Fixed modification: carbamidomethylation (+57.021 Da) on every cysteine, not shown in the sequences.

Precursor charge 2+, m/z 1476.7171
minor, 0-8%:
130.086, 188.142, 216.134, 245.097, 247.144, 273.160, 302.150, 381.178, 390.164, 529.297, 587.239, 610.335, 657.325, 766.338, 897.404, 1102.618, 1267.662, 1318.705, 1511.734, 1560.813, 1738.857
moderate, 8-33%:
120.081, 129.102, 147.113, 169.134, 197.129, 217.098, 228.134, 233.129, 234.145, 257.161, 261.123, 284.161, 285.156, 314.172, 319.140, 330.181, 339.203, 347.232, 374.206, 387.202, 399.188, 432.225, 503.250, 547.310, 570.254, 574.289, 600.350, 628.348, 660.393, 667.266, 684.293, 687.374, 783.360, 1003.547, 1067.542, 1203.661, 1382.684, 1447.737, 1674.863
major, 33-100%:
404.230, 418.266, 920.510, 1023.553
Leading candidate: GGIGFPVSDGNNVNLEDTVM[Oxidation]PYLEALSK
How sure: 0.99
Modified residues: oxidation on M20
Chemical formula: C129H202N32O45S
Monoisotopic mass: 2951.4223 Da
Bond coverage: 16 of 27
Precursor neutral mass: 2951.420 Da
Peak labels:
147.113,y1+
234.145,y2+
347.232,y3+
418.266,y4+
547.310,y5+
660.393,y6+
920.510,y8+
1067.542,y9+
1267.662,y11+
1382.684,y12+
1511.734,y13+
1738.857,y15+
228.134,b3+
285.156,b4+
432.225,b5+
628.348,b7+
129.102,y1-H2O+
130.086,y1-NH3+
216.134,y2-H2O+
529.297,y5-H2O+
1003.547,y9-CH4SO+
1102.618,y10-CH4SO+
1203.661,y11-CH4SO+
1447.737,y13-CH4SO+
1560.813,y14-CH4SO+
1674.863,y15-CH4SO+
610.335,b7-H2O+
257.161,a4+
404.230,a5+
600.350,a7+
169.134,internal PV-CO
197.129,internal PV
233.129,internal PY-CO
245.097,internal M[Oxidation]P
261.123,internal PY
284.161,internal PVS
302.150,internal GFP
314.172,internal LEA
374.206,internal PYL
399.188,internal PVSD
503.250,internal PYLE
570.254,internal PVSDGN
574.289,internal PYLEA
687.374,internal PYLEAL
120.081,Imm-F

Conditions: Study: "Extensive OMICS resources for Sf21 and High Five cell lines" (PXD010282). Organisms in this study: Spodoptera frugiperda and Trichoplusia ni. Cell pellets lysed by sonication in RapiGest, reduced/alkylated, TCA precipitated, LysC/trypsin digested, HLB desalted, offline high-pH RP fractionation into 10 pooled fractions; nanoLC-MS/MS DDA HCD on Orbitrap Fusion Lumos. The sample: strain: Sf21; material: cells; extract: tryptic peptides, high pH reversed-phase prefractionated; method: MaxQuant Andromeda peak list, HCD FTMS. Proteolytic enzyme: trypsin. The peak lists were processed by MaxQuant, which moves fragments of known charge to their 1+ m/z.